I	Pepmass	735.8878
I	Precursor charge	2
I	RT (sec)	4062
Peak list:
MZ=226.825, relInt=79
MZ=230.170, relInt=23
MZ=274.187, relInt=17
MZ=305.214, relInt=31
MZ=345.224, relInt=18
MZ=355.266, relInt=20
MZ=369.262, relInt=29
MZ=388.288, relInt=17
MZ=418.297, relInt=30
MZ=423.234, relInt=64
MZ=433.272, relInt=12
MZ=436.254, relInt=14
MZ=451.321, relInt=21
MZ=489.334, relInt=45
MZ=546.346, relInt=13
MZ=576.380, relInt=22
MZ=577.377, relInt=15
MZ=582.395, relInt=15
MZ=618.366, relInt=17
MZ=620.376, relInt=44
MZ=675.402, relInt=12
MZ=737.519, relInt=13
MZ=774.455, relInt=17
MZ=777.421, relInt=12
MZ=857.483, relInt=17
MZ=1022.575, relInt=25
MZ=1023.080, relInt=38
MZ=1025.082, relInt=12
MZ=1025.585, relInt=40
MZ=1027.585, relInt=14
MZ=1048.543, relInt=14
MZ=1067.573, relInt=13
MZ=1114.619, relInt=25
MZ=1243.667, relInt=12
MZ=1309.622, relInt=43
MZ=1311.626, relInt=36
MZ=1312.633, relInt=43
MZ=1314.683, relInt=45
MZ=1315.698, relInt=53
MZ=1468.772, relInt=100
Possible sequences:
* [TMTpro]-MNLNVGDTFR (prob. 90%)
Modifications: a TMTpro tag on the N-terminus | Calculated monoisotopic mass: 1469.7621 Da | Precursor mass error: -0.7 ppm | Matched intensity: 12% | Cleavages seen: 3 of 9 | Taxon: Bdellovibrio bacteriovorus | Measured neutral mass: 1469.761 Da | Residues whose order the peaks leave open: N2-N4, V5-D7, T8-R10
What each peak is: {"305.21": "whole tag", "423.23": "y3", "436.25": "b1", "777.42": "b4", "1048.54": "b7"}

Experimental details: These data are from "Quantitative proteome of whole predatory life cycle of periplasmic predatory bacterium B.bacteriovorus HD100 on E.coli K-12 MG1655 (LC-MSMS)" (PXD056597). Source organism: Bdellovibrio bacteriovorus HD100. Sample details: strain: HD100 and K-12 MG1655; material: cell pellet; genotype: wild type; medium: Ca/HEPES buffer. Protein cleavage by trypsin. For these measurements the instrument was Orbitrap Fusion Lumos.